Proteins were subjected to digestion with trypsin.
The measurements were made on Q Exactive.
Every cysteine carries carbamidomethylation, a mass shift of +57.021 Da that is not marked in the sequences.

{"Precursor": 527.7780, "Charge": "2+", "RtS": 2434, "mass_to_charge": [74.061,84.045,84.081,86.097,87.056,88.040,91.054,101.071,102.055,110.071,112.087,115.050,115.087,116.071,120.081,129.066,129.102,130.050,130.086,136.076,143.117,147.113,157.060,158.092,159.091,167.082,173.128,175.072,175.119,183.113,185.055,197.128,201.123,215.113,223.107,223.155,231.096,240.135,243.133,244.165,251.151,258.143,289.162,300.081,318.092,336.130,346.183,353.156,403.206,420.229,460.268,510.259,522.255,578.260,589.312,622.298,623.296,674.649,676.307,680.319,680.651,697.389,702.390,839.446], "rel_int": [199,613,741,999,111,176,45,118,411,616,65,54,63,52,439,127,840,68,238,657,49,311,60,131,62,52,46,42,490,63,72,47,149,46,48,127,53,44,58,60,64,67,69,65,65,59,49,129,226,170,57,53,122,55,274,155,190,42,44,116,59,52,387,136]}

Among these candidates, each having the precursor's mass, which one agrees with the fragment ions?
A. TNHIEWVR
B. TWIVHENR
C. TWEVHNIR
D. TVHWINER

A; TNHIEWVR. Matching b and y ions: 7 for A, 2 for B, 1 for C and 2 for D.

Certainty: good, 90%
Ion assignments: 86.097 (L/I immonium); 110.071 (H immonium); 84.045 (E-H2O immonium); 175.119 (y1); 102.055 (E immonium); 702.390 (y5); 589.312 (y4); 74.061 (a1); 420.229 (y6^2); 839.446 (y6); 158.092 (y1-NH3); 353.156 (b3); 87.056 (N immonium); 112.087 (R-NH3 immonium); 159.091 (W immonium); 336.130 (b3-NH3); 460.268 (y3); 578.260 (b5-NH3)